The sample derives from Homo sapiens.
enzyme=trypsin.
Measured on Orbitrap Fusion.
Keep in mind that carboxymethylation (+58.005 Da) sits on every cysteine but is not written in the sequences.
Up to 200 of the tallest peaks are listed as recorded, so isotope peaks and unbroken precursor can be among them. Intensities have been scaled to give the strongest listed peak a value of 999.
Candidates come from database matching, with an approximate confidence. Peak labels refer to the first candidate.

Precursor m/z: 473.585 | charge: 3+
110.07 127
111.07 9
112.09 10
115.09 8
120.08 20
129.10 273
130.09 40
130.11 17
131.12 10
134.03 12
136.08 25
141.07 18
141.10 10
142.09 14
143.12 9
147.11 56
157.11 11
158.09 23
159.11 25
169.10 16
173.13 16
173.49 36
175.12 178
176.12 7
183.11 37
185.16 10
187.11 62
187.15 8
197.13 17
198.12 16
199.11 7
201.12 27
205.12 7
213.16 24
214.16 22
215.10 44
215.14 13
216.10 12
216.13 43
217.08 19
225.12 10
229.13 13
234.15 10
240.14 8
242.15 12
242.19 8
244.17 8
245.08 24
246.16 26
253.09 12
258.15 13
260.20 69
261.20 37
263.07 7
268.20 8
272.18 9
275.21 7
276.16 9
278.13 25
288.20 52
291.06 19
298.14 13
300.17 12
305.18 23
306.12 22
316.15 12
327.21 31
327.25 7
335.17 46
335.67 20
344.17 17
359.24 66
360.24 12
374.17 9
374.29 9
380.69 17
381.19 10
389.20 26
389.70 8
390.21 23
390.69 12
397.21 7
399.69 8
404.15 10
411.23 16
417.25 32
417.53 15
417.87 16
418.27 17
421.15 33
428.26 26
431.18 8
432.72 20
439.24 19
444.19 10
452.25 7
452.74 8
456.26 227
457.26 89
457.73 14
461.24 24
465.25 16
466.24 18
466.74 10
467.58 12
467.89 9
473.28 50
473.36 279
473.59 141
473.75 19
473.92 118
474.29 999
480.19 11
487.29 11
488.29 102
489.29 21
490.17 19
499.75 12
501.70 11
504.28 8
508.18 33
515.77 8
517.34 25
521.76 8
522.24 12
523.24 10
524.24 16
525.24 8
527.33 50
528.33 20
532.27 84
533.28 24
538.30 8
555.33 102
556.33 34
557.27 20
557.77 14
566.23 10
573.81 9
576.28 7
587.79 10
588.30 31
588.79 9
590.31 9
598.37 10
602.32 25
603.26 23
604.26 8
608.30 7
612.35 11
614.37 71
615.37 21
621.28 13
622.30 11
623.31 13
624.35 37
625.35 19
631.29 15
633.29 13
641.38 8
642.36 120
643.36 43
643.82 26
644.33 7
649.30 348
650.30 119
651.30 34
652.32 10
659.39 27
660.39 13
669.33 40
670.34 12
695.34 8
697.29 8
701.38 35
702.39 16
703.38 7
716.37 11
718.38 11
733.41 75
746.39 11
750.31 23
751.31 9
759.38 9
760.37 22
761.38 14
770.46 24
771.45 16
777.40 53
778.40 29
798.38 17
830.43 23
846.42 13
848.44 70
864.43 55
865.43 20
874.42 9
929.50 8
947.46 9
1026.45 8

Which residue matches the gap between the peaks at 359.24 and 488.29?
A gap of 129.05 fits glutamate (E), residue mass 129.04.

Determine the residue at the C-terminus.
Arginine, written R.

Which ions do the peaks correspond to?
175.12 -> y1; 246.16 -> y2; 359.24 -> y3; 488.29 -> y4; 649.30 -> y5; 777.40 -> y6; 389.20 -> y6++; 864.43 -> y7; 432.72 -> y7++; 327.21 -> b3; 456.26 -> b4; 555.33 -> b5; 642.36 -> b6; 770.46 -> b7; 466.24 -> b8++; 157.11 -> y1-H2O; 158.09 -> y1-NH3; 229.13 -> y2-NH3; 631.29 -> y5-H2O; 316.15 -> y5-H2O++; 759.38 -> y6-H2O; 760.37 -> y6-NH3; 380.69 -> y6-NH3++; 846.42 -> y7-H2O; 623.31 -> y11-NH3++; 538.30 -> b5-NH3; 624.35 -> b6-H2O; 521.76 -> b9-H2O++; 522.24 -> b9-NH3++; 428.26 -> a4; 527.33 -> a5; 614.37 -> a6; 467.58 -> prec-H2O+++; 473.59 -> prec+++; 159.11 -> int(VS-CO); 169.10 -> int(VS-H2O); 187.11 -> int(VS); 198.12 -> int(SK-H2O); 216.13 -> int(SK); 263.07 -> int(CE-CO); 291.06 -> int(CE); 404.15 -> int(CEI); 112.09 -> immonium R-NH3; 176.12 -> y1 13C; 360.24 -> y3 13C; 381.19 -> y6-NH3++ 13C; 389.70 -> y6++ 13C; 457.26 -> b4 13C; 466.74 -> b8++ 13C; 473.92 -> prec+++ 13C; 489.29 -> y4 13C; 528.33 -> a5 13C; 556.33 -> b5 13C; 615.37 -> a6 13C; 625.35 -> b6-H2O 13C; 650.30 -> y5 13C; 651.30 -> y5 13C2; 761.38 -> y6-NH3 13C; 771.45 -> b7 13C; 778.40 -> y6 13C; 865.43 -> y7 13C

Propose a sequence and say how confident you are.
  RGLEVSKCEIAR	0.99